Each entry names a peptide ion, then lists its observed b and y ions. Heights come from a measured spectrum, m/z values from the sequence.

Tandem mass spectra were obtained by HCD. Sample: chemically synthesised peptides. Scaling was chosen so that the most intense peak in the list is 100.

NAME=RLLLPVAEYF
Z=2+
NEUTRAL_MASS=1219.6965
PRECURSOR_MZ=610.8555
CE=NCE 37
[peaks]
166.09 [47] <y1>
297.21 [17] <b5²⁺>
329.15 [22] <y2>
383.28 [4] <b3>
496.36 [35] <b4>
692.48 [41] <b6>
763.52 [41] <b7>
892.56 [100] <b8>
1055.62 [6] <b9>

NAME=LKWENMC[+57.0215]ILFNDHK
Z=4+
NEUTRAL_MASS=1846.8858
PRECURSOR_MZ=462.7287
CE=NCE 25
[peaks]
147.11 [11] <y1>
242.19 [11] <b2>
279.16 [2] <b4²⁺>
284.17 [22] <y2>
330.66 [16] <y5²⁺>
336.18 [8] <b5²⁺>
349.51 [3] <y8³⁺>
387.20 [43] <y6²⁺>
393.19 [16] <y9³⁺>
399.20 [7] <y3>
401.70 [7] <b6²⁺>
428.27 [6] <b3>
443.74 [45] <y7²⁺>
474.22 [2] <y11³⁺>
481.71 [10] <b7²⁺>
513.24 [40] <y4>
523.76 [100] <y8²⁺>
557.31 [12] <b4>
567.93 [2] <b13³⁺>
578.94 [30] <y13³⁺>
589.28 [30] <y9²⁺>
646.30 [11] <y10²⁺>
660.31 [99] <y5>
671.35 [16] <b5>
773.39 [67] <y6>
802.39 [9] <b6>
803.86 [3] <y12²⁺>
886.48 [12] <y7>
962.42 [17] <b7>
1075.51 [7] <b8>

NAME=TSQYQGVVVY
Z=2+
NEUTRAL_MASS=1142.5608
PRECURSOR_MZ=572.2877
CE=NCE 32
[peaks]
182.08 [100] <y1>
189.09 [4] <b2>
281.15 [41] <y2>
317.15 [7] <b3>
480.21 [10] <b4>
665.29 [25] <b6>
764.36 [35] <b7>
863.43 [18] <b8>

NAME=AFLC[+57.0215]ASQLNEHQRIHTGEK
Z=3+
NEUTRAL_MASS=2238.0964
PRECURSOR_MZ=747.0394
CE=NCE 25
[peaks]
147.11 [1] <y1>
219.11 [40] <b2>
332.20 [9] <b3>
434.22 [4] <y4>
492.23 [4] <b4>
563.26 [5] <b5>
674.84 [6] <y11²⁺>
731.38 [11] <y12²⁺>
795.41 [9] <y13²⁺>
838.93 [43] <y14²⁺>
874.45 [56] <y15²⁺>
954.46 [100] <y16²⁺>
1011.00 [52] <y17²⁺>

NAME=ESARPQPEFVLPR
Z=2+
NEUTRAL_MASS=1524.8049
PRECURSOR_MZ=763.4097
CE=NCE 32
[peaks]
175.12 [63] <y1>
217.08 [11] <b2>
272.17 [46] <y2>
383.70 [5] <b7²⁺>
385.26 [17] <y3>
444.22 [54] <b4>
448.22 [11] <b8²⁺>
521.75 [20] <b9²⁺>
541.80 [9] <y9²⁺>
571.29 [8] <b10²⁺>
619.85 [6] <y10²⁺>
631.39 [36] <y5>
655.37 [8] <y11²⁺>
669.33 [10] <b6>
698.89 [77] <y12²⁺>
857.49 [57] <y7>
895.43 [30] <b8>
1082.60 [100] <y9>
1141.56 [31] <b10>
1254.65 [42] <b11>
1351.70 [6] <b12>

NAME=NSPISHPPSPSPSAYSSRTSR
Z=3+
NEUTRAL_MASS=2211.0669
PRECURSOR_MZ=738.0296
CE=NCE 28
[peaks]
202.08 [1] <b2>
299.14 [1] <b3>
412.22 [1] <b4>
499.25 [2] <b5>
556.28 [1] <y10²⁺>
636.31 [9] <b6>
648.32 [3] <y12²⁺>
691.84 [2] <y13²⁺>
740.36 [13] <y14²⁺>
788.89 [100] <y15²⁺>
857.42 [9] <y16²⁺>
900.93 [7] <y17²⁺>
957.48 [2] <y18²⁺>
1006.00 [6] <y19²⁺>

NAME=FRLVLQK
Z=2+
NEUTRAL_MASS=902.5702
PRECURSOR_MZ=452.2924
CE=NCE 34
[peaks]
147.11 [39] <y1>
275.17 [9] <y2>
304.18 [13] <b2>
315.21 [4] <b5²⁺>
388.26 [5] <y3>
417.26 [12] <b3>
516.33 [72] <b4>
600.41 [3] <y5>
629.41 [100] <b5>
757.47 [45] <b6>

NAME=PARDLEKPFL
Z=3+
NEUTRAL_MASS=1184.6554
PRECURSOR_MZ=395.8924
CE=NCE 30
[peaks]
132.10 [38] <y1>
163.10 [3] <b3²⁺>
169.10 [4] <b2>
220.62 [52] <b4²⁺>
277.16 [6] <b5²⁺>
279.17 [19] <y2>
325.20 [2] <b3>
341.68 [10] <b6²⁺>
376.22 [38] <y3>
405.73 [38] <b7²⁺>
440.23 [20] <b4>
454.25 [18] <b8²⁺>
504.32 [10] <y4>
509.29 [7] <y8²⁺>
527.79 [12] <b9²⁺>
544.81 [100] <y9²⁺>
553.31 [9] <b5>
633.36 [5] <y5>
682.35 [38] <b6>
810.45 [28] <b7>
861.47 [2] <y7>

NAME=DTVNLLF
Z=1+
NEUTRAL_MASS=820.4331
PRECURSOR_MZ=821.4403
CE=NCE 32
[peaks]
217.08 [42] <b2>
279.17 [14] <y2>
316.15 [30] <b3>
430.19 [100] <b4>
543.28 [96] <b5>
656.36 [8] <b6>

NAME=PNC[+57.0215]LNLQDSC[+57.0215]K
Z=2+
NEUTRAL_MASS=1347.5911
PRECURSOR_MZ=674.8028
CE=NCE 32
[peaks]
147.11 [30] <y1>
212.10 [100] <b2>
307.14 [37] <y2>
372.13 [78] <b3>
394.18 [53] <y3>
485.22 [22] <b4>
509.20 [61] <y4>
569.26 [3] <y9²⁺>
599.26 [16] <b5>
626.28 [5] <y10²⁺>
637.26 [46] <y5>
712.34 [11] <b6>
750.35 [51] <y6>
840.40 [3] <b7>
864.39 [87] <y7>
977.47 [49] <y8>
1137.50 [55] <y9>
1251.55 [41] <y10>